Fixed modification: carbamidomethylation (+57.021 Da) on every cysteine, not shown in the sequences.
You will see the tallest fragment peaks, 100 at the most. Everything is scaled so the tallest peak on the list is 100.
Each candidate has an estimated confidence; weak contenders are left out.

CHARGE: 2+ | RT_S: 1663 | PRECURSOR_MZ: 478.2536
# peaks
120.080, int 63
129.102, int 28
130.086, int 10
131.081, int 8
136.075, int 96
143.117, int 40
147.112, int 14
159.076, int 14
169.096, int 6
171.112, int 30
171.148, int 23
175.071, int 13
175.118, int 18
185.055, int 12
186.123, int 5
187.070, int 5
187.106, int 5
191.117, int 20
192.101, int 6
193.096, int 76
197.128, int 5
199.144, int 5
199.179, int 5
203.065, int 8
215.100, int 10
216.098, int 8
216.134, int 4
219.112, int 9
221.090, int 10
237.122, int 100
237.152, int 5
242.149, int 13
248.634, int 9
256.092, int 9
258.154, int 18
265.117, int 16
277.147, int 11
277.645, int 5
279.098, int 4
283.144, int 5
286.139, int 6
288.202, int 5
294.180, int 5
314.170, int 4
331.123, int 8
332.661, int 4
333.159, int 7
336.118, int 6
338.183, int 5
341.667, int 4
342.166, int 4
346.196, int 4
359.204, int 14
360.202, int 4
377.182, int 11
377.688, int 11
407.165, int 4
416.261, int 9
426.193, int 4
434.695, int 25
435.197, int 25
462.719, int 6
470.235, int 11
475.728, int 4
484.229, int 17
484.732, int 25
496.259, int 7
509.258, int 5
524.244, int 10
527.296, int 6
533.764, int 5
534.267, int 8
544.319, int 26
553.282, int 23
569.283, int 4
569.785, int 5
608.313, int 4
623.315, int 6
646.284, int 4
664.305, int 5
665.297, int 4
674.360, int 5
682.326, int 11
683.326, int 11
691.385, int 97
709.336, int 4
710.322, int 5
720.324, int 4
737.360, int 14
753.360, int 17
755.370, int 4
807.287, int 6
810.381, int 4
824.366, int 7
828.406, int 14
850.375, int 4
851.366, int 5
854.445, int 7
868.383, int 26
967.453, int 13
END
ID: TYFQQIR (99%)
Modifications: none | Calculated monoisotopic mass: 954.4923 Da | Explained intensity: 33% | Protein: Bromo domain-containing protein (pbrm-1, G5EEY5) | Position in protein: 1191-1197 | Species: Caenorhabditis elegans | Neutral mass: 954.493 Da
Annotated peaks: 120.08 -> Imm-F | 136.08 -> Imm-Y | 175.12 -> y1 | 237.12 -> a2 | 265.12 -> b2 | 288.20 -> y2 | 346.20 -> y5²⁺ | 416.26 -> y3 | 527.30 -> y4-NH3 | 544.32 -> y4 | 674.36 -> y5-NH3 | 691.39 -> y5 | 854.45 -> y6

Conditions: Biological source: Caenorhabditis elegans. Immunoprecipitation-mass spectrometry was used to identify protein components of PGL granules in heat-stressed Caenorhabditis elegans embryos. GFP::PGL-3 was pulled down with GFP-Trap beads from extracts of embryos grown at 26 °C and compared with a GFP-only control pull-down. Experimental condition: material: embryos; treatment: heat stress (26 °C); extract: GFP-Trap immunoprecipitation. Enzyme: trypsin. The fragmentation method was HCD, and the measurements were made on Orbitrap Exploris 480.